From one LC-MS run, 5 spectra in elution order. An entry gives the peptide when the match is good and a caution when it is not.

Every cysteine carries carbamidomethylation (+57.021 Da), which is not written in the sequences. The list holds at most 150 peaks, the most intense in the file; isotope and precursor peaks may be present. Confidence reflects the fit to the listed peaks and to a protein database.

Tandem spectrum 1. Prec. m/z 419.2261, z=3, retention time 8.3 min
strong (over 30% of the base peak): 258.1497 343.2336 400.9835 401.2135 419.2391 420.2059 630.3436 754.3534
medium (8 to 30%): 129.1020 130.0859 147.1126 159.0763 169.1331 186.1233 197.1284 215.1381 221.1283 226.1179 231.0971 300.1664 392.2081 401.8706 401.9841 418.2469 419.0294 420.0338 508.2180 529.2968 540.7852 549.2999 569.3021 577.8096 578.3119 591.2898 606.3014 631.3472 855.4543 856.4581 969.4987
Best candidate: TGKNPQTGEPVK
How sure: very high, 99%
Next best: -
Modifications: none | Formula: C53H90N16O19 | Monoisotopic mass: 1254.6568 Da | Precursor mass error: -0.3 ppm | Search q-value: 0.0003
Ions assigned:
ion	m/z
y1-H2O	129.1020
y1-NH3	130.0859
y1	147.1126
b2	159.0763
int PV-CO	169.1331
int GK	186.1233
int PV	197.1284
int PQ	226.1179
int GKN	300.1664
y3	343.2336
b4	401.2135
y5	529.2968
y10-NH3++	540.7852
y10++	549.2999
y11-NH3++	569.3021
y11++	577.8096
y11++ isotope	578.3119
y6	630.3436
y6 isotope	631.3472
y8	855.4543
y8 isotope	856.4581
y9	969.4987

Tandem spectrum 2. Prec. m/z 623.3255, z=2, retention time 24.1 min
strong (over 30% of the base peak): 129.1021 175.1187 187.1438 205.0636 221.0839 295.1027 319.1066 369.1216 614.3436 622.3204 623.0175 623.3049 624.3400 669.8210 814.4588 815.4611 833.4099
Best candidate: M(ox)GNIGPMLAVAR
How sure: high, 90%
Next best: -
Modifications: oxidation on M1 | Formula: C52H92N16O15S2 | Monoisotopic mass: 1244.6369 Da | Precursor mass error: -0.4 ppm | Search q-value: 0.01
Ions assigned:
ion	m/z
y1	175.1187
b2	205.0636
b3	319.1066
y8	814.4588
y8 isotope	815.4611

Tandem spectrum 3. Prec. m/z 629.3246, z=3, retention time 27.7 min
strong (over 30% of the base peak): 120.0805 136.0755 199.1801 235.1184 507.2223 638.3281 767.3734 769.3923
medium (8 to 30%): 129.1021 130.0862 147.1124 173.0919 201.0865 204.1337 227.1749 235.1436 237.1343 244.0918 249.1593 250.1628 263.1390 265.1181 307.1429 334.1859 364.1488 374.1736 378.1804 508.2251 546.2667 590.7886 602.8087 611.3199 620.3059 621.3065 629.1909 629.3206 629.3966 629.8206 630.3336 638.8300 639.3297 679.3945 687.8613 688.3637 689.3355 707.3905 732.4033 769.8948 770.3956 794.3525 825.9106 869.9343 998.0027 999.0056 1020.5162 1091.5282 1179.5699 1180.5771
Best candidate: LLM(ox)PHVPTDVFIEACK
How sure: very high, 99%
Next best: -
Modifications: oxidation on M3 | Formula: C85H136N20O24S2 | Monoisotopic mass: 1884.9478 Da | Precursor mass error: +2.2 ppm | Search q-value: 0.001
Ions assigned:
ion	m/z
immonium F	120.0805
y1-H2O	129.1021
y1-NH3	130.0862
y1	147.1124
a2	199.1801
b2	227.1749
y2	307.1429
int PHV	334.1859
y3	378.1804
y4	507.2223
y4 isotope	508.2251
y5	620.3059
y5 isotope	621.3065
p+++	629.3206
a6	679.3945
b6	707.3905
y6	767.3734
b9	1020.5162
y10	1179.5699
y10 isotope	1180.5771

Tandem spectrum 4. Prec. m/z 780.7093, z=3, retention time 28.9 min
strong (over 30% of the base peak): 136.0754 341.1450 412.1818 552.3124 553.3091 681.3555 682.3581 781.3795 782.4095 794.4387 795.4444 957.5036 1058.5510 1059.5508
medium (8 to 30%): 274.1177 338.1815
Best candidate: WSVSPENAPDQATYIELTYR
How sure: low, 60%
Next best: WSVSPENAPDQATYLELTYR (very low, 25%)
Ions assigned (top candidate):
ion	m/z
immonium Y	136.0754
b2	274.1177
y2	338.1815
int PEN	341.1450
int PENA	412.1818
y4	552.3124
y5	681.3555
y5 isotope	682.3581
y6	794.4387
y6 isotope	795.4444
y7	957.5036
y8	1058.5510
y8 isotope	1059.5508

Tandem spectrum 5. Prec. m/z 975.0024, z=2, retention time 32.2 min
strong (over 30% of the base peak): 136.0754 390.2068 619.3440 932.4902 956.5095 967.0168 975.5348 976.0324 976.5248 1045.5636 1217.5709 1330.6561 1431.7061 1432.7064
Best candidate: LAIGYTLDELQNDITGGR
How sure: low, 60%
Next best: something else (low, 40%)
Ions assigned:
ion	m/z
immonium Y	136.0754
y4	390.2068
b6	619.3440
y11	1217.5709
y12	1330.6561
y13	1431.7061
y13 isotope	1432.7064

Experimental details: Metaproteomic analysis of biological traces recovered from historical garments to identify proteins from humans, microbes and other organisms. Thirteen textile samples were analysed. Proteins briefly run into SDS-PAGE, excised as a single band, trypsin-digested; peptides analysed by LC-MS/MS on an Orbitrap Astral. Sample details: material: biological traces on historical clothing; extract: SDS-PAGE single band, trypsin digest. The protease here was trypsin. The spectra were recorded on Orbitrap Astral.